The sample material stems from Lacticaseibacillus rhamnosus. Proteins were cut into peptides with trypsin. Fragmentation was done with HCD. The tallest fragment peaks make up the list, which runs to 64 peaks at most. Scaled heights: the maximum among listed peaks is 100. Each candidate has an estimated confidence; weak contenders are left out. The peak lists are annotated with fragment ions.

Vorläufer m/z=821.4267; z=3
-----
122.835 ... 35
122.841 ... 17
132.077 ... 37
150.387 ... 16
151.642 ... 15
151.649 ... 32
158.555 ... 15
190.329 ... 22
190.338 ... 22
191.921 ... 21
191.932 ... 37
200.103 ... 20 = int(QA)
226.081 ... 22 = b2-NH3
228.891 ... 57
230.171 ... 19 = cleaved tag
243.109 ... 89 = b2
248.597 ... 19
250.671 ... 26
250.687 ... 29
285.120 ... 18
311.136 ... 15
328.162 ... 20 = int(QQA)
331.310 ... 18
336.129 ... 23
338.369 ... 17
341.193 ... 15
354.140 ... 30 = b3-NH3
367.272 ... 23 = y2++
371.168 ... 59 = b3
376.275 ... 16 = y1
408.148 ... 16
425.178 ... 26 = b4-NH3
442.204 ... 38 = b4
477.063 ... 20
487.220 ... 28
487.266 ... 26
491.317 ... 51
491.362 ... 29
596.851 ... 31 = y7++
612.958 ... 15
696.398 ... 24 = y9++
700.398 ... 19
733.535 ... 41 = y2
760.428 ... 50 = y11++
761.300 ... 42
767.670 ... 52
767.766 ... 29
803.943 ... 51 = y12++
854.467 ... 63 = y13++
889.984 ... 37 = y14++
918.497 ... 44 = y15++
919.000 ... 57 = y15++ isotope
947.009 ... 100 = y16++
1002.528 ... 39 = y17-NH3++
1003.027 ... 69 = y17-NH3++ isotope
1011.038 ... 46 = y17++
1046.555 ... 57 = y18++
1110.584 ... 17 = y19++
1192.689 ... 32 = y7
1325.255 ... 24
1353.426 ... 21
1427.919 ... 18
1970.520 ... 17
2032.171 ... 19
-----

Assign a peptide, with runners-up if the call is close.
NQQAQGGATSGAAQGTADDK(tmt)K(tmt)
Estimated confidence: 0.99

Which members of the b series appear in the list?
b2, b3 and b4.

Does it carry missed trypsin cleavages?
Yes; the enzyme missed 1, after K20.